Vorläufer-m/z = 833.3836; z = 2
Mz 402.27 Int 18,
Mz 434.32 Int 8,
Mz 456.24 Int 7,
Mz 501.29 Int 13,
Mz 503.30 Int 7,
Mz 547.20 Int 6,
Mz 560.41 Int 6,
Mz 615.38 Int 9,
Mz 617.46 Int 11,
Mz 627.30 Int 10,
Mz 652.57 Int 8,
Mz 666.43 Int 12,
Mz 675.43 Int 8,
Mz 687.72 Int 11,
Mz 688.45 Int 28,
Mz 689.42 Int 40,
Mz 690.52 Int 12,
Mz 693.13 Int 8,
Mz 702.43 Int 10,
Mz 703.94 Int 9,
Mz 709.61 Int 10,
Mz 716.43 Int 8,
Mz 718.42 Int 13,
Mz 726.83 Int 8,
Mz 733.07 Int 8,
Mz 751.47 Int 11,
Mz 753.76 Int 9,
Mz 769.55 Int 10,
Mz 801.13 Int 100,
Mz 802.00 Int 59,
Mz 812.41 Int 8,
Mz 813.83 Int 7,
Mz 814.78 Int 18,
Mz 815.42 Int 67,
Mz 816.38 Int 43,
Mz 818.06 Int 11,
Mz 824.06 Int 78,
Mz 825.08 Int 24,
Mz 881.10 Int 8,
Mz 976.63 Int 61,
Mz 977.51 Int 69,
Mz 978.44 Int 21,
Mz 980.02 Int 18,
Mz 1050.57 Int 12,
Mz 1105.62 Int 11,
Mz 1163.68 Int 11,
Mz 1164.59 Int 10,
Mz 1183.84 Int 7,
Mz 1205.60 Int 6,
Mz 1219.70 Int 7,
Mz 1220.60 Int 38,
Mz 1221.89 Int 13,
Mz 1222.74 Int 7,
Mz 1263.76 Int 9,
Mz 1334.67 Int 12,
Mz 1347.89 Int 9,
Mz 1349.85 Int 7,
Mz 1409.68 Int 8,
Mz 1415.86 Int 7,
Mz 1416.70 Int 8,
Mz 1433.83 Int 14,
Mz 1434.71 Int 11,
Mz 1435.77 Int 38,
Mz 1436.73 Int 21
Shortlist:
#1 MSLDIQC[Carbamidomethyl]EQLSDAR | high
Calculated mass: 1664.7498 Da; Mass error: +1.7 ppm; Intensity explained: 24%; Bonds covered: 6 of 13; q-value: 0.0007; Protein's organism: Rattus norvegicus; Residues the ladder does not order: M1-L3, C7-E8, L10-R14
Marked peaks: p-H2O++ (824.06) | b8+ (977.51) | y6+ (689.42) | b6+ (688.45) | y8+ (978.44) | y6+ M+1 (690.52) | y11+ (1334.67) | b9+ (1105.62) | y10+ (1219.70) | b5+ (560.41)

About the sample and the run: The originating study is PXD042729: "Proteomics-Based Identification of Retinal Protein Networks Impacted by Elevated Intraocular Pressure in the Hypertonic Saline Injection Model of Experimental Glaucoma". Organism: Rattus norvegicus. Sample conditions: strain: Brown Norway; material: retina; health: ocular hypertension; treatment: hypertonic saline episcleral vein injection; time: 3 weeks after ocular hypertension. The protease used was trypsin. Instrument used: LTQ Orbitrap Velos. Expect fragment mass errors of up to 0.5 m/z.